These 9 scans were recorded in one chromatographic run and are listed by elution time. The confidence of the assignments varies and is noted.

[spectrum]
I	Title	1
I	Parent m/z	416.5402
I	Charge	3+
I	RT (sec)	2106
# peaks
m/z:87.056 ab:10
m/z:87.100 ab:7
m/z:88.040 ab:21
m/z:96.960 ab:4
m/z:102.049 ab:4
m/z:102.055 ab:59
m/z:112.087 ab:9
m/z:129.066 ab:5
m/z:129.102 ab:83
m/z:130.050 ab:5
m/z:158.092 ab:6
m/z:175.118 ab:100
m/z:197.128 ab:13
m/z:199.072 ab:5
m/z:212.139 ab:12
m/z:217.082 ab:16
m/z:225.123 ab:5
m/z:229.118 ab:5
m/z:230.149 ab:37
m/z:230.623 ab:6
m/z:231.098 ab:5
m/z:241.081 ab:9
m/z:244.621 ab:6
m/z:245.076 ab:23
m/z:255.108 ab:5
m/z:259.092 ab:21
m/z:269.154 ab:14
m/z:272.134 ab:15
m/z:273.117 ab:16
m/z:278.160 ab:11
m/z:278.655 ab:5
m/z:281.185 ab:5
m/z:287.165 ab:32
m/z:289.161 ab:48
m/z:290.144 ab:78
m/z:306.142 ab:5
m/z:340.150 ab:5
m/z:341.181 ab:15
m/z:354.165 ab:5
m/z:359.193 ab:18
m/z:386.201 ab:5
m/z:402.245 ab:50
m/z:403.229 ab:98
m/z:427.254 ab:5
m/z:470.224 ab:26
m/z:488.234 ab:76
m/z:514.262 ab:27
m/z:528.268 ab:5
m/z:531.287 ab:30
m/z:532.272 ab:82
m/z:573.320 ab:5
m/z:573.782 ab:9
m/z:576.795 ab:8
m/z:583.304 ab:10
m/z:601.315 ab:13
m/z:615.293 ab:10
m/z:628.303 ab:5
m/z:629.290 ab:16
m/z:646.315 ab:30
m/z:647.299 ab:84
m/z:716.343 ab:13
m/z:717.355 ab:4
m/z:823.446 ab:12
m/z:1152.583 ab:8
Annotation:
y1: 175.12
y2: 290.14
y3: 403.23
y4: 532.27
y5: 647.30
y9^2: 573.78
b2: 230.15
b3: 359.19
b4: 488.23
b4^2: 244.62
b5: 601.32
b6: 716.34
y1-NH3: 158.09
y2-H2O: 272.13
y2-NH3: 273.12
y3-NH3: 386.20
y4-H2O: 514.26
y5-H2O: 629.29
b2-H2O: 212.14
b3-H2O: 341.18
b4-H2O: 470.22
b5-H2O: 583.30
a5: 573.32
internal N(+0.98)E-CO: 217.08
internal IN(+0.98): 229.12
internal EE-CO: 231.10
internal EE-H2O: 241.08
internal N(+0.98)E: 245.08
internal EE: 259.09
imm(E): 102.06
imm(R-NH3): 112.09
Candidate: TKEEIN(+0.98)ELN(+0.98)R
Confidence in the match: very high
PTMs: deamidation on N6 and deamidation on N9; Matched intensity: 66%

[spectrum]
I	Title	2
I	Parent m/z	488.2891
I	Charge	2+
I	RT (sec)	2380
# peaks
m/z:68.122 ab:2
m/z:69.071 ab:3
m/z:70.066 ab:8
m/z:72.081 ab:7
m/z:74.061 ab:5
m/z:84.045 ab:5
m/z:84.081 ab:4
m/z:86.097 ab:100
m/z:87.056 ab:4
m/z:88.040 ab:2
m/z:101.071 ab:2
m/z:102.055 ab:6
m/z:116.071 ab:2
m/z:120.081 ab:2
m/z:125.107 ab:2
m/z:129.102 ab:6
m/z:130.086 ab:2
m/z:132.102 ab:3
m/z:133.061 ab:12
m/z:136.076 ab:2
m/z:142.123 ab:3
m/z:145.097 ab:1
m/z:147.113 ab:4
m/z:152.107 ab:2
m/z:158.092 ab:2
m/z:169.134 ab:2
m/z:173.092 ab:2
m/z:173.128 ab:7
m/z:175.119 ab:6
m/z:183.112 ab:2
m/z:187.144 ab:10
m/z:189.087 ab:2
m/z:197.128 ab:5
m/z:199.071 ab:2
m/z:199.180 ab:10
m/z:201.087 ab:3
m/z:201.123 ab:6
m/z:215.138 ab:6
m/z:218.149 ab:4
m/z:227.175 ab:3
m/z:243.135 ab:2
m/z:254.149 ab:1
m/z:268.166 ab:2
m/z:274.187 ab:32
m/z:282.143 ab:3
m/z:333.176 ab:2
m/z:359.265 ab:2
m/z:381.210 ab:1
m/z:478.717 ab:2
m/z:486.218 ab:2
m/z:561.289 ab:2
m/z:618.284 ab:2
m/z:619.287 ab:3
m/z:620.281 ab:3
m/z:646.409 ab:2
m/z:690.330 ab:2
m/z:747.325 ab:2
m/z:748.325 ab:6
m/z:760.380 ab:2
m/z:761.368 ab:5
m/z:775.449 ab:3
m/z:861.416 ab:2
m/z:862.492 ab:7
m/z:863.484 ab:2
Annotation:
y1: 147.11
y3: 359.27
y6: 646.41
y7: 775.45
y8: 862.49
b2: 201.12
y1-H2O: 129.10
y1-NH3: 130.09
b2-H2O: 183.11
a2: 173.13
internal TS: 189.09
imm(V): 72.08
imm(T): 74.06
imm(E-H2O): 84.05
imm(K-NH3): 84.08
imm(L/I): 86.10
imm(E): 102.06
Candidate: ISETSVIVK
Confidence in the match: moderate

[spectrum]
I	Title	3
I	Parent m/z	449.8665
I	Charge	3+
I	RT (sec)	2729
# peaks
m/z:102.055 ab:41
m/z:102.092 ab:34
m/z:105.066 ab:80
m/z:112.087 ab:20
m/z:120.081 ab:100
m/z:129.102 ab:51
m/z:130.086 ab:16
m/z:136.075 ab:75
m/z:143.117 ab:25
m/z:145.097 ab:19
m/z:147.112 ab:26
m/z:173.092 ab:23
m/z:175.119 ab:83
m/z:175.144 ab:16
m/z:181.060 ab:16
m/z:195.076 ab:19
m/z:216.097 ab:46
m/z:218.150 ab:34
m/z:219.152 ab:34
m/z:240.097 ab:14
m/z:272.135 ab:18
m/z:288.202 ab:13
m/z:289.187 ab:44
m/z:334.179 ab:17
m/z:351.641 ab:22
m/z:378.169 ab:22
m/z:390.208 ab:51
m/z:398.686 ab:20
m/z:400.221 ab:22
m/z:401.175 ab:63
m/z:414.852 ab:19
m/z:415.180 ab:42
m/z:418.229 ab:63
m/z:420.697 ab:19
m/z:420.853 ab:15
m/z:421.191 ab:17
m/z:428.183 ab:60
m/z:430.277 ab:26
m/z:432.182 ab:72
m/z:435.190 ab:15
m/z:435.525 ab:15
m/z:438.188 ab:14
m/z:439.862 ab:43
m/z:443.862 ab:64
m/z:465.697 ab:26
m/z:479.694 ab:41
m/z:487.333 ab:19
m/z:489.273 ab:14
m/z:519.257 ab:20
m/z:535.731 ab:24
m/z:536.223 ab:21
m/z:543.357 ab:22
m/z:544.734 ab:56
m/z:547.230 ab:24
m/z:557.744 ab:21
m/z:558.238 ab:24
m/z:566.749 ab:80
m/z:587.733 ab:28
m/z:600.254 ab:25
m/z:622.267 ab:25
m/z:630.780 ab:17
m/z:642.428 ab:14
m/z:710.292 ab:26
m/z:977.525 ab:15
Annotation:
y1: 175.12
y3: 390.21
y9^2: 566.75
y9^3: 378.17
y10^2: 630.78
y10^3: 420.85
b2: 216.10
y2-NH3: 272.14
y9-H2O^2: 557.74
y9-NH3^2: 558.24
y10-NH3^2: 622.27
precursor-H2O^3: 443.86
imm(E): 102.06
imm(R-NH3): 112.09
imm(Y): 136.08
y10^3 13C: 421.19
Candidate: SQYEALVETNR and a calcium ion in place of two protons (+37.947 Da), position not fixed by the fragments
Confidence in the match: high

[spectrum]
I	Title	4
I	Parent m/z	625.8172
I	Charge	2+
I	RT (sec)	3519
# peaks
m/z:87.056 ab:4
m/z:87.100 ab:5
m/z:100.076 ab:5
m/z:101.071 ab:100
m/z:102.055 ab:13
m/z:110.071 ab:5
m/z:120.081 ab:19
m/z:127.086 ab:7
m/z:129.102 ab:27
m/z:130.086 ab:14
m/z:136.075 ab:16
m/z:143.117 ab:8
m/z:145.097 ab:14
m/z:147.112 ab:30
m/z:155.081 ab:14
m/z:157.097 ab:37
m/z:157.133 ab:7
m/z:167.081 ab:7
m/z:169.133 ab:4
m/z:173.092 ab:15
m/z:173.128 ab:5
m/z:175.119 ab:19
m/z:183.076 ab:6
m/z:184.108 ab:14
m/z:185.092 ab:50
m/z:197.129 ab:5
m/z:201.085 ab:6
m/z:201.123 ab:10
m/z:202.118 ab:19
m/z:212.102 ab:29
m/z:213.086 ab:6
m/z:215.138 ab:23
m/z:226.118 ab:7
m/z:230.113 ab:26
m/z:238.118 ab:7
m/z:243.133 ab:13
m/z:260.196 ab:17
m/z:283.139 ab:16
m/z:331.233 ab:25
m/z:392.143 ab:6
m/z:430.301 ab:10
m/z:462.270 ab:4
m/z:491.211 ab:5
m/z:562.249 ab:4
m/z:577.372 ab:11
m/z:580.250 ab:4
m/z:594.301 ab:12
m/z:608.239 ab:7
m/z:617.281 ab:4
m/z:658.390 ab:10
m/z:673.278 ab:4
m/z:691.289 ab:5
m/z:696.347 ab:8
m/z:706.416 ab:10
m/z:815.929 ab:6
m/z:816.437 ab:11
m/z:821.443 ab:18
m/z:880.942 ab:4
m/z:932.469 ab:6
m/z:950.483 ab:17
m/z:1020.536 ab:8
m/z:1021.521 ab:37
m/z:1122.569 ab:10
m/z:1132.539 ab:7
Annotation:
y1: 175.12
y8: 950.48
y8-H2O: 932.47
b2-H2O: 283.14
imm(F): 120.08
Candidate: KD(+57.02)GADFAKWR
Confidence in the match: very low
Close rivals: TLPADYGDSLAK (very low)

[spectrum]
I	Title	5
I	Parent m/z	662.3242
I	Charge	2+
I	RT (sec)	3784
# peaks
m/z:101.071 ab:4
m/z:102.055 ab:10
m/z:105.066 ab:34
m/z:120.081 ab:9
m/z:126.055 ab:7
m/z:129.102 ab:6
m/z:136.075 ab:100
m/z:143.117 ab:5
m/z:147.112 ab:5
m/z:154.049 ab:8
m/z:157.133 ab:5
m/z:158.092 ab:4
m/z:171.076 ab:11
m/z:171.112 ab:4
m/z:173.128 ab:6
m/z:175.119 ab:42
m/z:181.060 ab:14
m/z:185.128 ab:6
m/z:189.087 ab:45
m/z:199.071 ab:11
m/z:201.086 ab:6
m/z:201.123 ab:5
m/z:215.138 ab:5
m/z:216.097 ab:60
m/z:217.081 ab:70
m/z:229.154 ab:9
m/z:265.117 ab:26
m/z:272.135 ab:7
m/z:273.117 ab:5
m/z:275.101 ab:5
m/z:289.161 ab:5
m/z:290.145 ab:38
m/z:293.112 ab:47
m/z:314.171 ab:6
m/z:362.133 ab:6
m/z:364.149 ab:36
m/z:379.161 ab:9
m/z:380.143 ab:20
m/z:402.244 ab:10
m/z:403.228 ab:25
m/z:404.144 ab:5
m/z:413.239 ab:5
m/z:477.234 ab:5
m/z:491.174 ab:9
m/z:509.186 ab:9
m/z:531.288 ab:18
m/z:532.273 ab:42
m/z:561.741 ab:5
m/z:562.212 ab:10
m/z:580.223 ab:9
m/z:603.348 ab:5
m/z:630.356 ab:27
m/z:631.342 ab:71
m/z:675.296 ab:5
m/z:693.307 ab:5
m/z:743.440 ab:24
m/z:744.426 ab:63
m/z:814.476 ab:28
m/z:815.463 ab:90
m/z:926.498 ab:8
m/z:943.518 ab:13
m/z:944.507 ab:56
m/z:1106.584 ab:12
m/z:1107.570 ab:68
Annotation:
y1: 175.12
y2: 290.15
y3: 403.23
y4: 532.27
y5: 631.34
y6: 744.43
y7: 815.46
y8: 944.51
y9: 1107.57
b2: 217.08
b3: 380.14
b4: 509.19
b5: 580.22
b6: 693.31
y1-NH3: 158.09
y2-H2O: 272.14
y2-NH3: 273.12
y8-H2O: 926.50
b2-H2O: 199.07
b3-H2O: 362.13
b4-H2O: 491.17
b5-H2O: 562.21
b6-H2O: 675.30
a2: 189.09
internal AL-CO: 157.13
internal AL: 185.13
internal EA: 201.09
internal Q(+0.98)Y-CO: 265.12
internal Q(+0.98)Y: 293.11
internal EAL: 314.17
internal YEA: 364.15
internal EALV: 413.24
internal YEAL: 477.23
imm(E): 102.06
imm(Y): 136.08
Candidate: SQ(+0.98)YEALVEIN(+0.98)R
Confidence in the match: very high
PTMs: deamidation on Q2 and deamidation on N10; Matched intensity: 73%

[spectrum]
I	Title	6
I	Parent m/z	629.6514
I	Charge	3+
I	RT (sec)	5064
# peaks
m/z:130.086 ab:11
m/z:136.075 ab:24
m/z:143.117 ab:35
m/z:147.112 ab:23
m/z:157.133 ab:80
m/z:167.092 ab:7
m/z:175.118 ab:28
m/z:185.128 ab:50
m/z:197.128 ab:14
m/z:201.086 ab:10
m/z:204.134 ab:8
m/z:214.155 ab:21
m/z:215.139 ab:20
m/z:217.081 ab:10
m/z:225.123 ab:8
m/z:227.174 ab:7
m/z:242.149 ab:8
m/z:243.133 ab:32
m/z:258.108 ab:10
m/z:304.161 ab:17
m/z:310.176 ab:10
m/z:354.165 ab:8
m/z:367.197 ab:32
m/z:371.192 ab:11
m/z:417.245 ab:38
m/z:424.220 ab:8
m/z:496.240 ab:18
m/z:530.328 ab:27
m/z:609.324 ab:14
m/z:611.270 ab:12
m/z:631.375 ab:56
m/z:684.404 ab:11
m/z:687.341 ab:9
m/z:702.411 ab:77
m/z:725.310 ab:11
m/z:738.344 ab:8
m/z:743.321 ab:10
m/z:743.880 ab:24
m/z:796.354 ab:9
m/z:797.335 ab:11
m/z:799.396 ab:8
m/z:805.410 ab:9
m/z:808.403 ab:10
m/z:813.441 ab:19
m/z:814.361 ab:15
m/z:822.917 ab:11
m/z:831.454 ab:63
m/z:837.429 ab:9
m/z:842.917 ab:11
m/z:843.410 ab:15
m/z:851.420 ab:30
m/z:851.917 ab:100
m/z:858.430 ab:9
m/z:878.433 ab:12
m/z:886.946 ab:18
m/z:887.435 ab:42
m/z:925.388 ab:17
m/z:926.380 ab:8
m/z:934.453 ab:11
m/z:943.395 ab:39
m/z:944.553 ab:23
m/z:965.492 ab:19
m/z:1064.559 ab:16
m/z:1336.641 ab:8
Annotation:
y1: 175.12
y2: 304.16
y3: 417.25
y4: 530.33
y5: 631.38
y6: 702.41
y7: 831.45
b2: 242.15
b3: 371.19
y6-H2O: 684.40
y7-H2O: 813.44
b2-NH3: 225.12
b3-NH3: 354.17
b5-NH3: 611.27
b6-NH3: 725.31
b8-NH3: 925.39
a2: 214.16
Candidate: QLEQENAELEATLLER isolated at M+1
Confidence in the match: high
PTMs: none; Matched intensity: 32%

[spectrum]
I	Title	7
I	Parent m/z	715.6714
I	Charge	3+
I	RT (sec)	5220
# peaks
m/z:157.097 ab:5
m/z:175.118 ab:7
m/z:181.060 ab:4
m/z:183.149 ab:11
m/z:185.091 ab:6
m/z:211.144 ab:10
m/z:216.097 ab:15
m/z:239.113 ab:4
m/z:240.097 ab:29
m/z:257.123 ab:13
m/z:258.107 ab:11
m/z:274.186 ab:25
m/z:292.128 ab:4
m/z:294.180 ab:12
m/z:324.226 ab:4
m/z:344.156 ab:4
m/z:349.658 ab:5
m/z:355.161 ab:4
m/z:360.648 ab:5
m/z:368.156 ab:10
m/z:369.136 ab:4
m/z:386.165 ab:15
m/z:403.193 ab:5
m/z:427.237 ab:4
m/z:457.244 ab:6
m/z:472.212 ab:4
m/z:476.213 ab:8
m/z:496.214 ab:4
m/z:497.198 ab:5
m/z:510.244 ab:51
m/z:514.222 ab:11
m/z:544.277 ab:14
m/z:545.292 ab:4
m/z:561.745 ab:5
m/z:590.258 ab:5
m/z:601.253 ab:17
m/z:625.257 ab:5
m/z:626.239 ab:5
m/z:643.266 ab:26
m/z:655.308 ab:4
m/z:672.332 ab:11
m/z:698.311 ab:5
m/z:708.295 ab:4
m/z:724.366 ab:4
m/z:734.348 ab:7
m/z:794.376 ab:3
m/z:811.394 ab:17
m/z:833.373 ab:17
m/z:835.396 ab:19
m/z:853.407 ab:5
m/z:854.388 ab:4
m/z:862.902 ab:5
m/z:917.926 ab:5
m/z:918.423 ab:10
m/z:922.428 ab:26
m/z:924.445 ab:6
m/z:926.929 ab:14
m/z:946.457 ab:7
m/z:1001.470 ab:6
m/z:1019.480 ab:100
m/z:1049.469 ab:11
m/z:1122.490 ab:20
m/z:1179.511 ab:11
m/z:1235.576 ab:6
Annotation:
y2: 294.18
y3: 457.24
y4: 544.28
y5: 672.33
y6: 835.40
y7: 922.43
y8: 1019.48
y8^2: 510.24
y9: 1179.51
y9^2: 590.26
b2: 258.11
b3: 386.17
b4: 514.22
b5: 643.27
b7: 853.41
y5-NH3: 655.31
y8-H2O: 1001.47
b2-H2O: 240.10
b3-H2O: 368.16
b3-NH3: 369.14
b4-H2O: 496.21
b4-NH3: 497.20
b5-H2O: 625.26
b5-NH3: 626.24
internal PS-CO: 157.10
internal PL-CO: 183.15
internal PS: 185.09
internal PL: 211.14
internal QS: 216.10
internal QQ: 257.12
internal YQ: 292.13
internal PLL: 324.23
internal QEP: 355.16
internal PSYQ: 476.21
Candidate: (+42.01)-SQQQEPLLC(+57.02)PSYQSYFK
Confidence in the match: high
PTMs: acetylation on the N-terminus and carbamidomethylation on C9; Matched intensity: 67%

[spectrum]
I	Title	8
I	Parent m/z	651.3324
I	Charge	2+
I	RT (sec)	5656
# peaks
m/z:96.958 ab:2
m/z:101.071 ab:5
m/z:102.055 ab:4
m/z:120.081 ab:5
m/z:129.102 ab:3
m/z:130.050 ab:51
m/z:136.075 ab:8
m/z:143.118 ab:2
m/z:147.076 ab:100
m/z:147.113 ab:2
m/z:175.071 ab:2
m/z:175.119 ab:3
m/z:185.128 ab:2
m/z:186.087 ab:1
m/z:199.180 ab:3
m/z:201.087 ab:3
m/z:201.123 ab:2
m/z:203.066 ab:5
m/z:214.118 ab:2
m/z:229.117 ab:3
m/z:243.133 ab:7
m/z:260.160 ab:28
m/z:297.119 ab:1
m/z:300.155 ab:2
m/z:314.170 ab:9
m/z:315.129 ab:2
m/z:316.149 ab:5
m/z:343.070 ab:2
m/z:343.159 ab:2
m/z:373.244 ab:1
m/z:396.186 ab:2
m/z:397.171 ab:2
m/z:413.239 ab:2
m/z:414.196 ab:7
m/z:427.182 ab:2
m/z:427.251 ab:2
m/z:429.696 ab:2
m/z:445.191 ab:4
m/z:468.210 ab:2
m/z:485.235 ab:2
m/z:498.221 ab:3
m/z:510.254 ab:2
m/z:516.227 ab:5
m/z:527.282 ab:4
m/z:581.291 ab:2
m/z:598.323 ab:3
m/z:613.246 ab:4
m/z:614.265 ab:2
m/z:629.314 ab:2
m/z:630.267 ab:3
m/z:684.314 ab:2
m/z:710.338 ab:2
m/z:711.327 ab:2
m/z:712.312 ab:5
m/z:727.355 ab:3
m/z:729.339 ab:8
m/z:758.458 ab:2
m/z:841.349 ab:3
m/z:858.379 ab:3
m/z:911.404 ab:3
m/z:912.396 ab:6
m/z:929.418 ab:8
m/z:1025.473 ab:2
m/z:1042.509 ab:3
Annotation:
y1: 147.08
y2: 260.16
y3: 373.24
b2: 203.07
b3: 316.15
b4: 445.19
b5: 516.23
b6: 630.27
b7: 729.34
b8: 858.38
b9: 929.42
b10: 1042.51
y1-NH3: 130.05
y2-NH3: 243.13
y4-NH3: 427.25
b4-H2O: 427.18
b5-H2O: 498.22
b6-NH3: 613.25
b7-H2O: 711.33
b7-NH3: 712.31
b8-NH3: 841.35
b9-H2O: 911.40
b9-NH3: 912.40
b10-NH3: 1025.47
a2: 175.07
internal AL: 185.13
internal AN: 186.09
internal EA: 201.09
internal DL-CO: 201.12
internal NV: 214.12
internal DL: 229.12
internal EAN-H2O: 297.12
internal VEA: 300.16
internal LEA: 314.17
internal EAN: 315.13
internal NVE: 343.16
internal VEAL: 413.24
internal EANV: 414.20
imm(Q): 101.07
imm(E): 102.06
Candidate: SDLEANVEALIQ
Confidence in the match: very high
PTMs: none; Matched intensity: 84%

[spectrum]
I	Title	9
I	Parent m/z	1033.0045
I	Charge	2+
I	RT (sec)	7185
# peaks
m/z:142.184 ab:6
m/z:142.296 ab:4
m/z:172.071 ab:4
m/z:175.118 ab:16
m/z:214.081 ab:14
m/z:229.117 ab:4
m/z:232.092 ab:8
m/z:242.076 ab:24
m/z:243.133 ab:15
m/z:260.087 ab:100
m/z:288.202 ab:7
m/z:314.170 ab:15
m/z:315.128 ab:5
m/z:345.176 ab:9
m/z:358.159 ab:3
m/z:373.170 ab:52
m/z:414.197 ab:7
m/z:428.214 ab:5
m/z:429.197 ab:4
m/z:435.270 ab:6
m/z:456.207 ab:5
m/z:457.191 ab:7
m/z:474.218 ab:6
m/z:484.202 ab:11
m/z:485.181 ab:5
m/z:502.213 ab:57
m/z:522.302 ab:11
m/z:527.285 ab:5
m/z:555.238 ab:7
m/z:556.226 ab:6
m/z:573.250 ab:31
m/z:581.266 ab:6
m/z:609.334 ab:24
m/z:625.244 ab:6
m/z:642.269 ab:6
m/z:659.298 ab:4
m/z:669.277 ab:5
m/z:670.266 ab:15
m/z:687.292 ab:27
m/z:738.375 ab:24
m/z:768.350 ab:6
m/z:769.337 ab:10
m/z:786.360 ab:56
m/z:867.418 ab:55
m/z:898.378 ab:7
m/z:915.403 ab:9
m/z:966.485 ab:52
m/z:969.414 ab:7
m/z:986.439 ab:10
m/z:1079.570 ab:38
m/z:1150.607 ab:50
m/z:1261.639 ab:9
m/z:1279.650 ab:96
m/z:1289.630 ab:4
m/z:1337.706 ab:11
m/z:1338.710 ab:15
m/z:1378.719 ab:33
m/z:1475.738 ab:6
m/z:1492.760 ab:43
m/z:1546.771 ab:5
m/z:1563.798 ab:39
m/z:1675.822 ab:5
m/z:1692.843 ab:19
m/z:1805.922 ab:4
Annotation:
y1: 175.12
y2: 288.20
y3: 435.27
y4: 522.30
y5: 609.33
y6: 738.38
y7: 867.42
y8: 966.49
y9: 1079.57
y10: 1150.61
y11: 1279.65
y12: 1378.72
y13: 1492.76
y14: 1563.80
y15: 1692.84
y16: 1805.92
b2: 260.09
b3: 373.17
b4: 502.21
b5: 573.25
b6: 687.29
b7: 786.36
b8: 915.40
b9: 986.44
y11-H2O: 1261.64
y13-NH3: 1475.74
y14-NH3: 1546.77
y15-NH3: 1675.82
b2-H2O: 242.08
b4-H2O: 484.20
b5-H2O: 555.24
b6-H2O: 669.28
b6-NH3: 670.27
b7-H2O: 768.35
b7-NH3: 769.34
b8-NH3: 898.38
b9-NH3: 969.41
a2: 232.09
a3: 345.18
a4: 474.22
a6: 659.30
internal VE: 229.12
internal LE: 243.13
internal LEA: 314.17
internal EAN: 315.13
internal VEE: 358.16
internal EANV: 414.20
internal LEAN: 428.21
Candidate: SD(+57.02)LEANVEALVEESSFLR
Confidence in the match: low
Close rivals: (+57.02)-SDLEANVEALVEESSFLR (very low)
The fragments leave the site open.

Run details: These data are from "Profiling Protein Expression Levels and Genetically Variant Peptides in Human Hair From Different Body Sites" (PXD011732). The sample originates from Homo sapiens. Enzymatic digestion was performed using trypsin. Acquired on Q Exactive with HCD.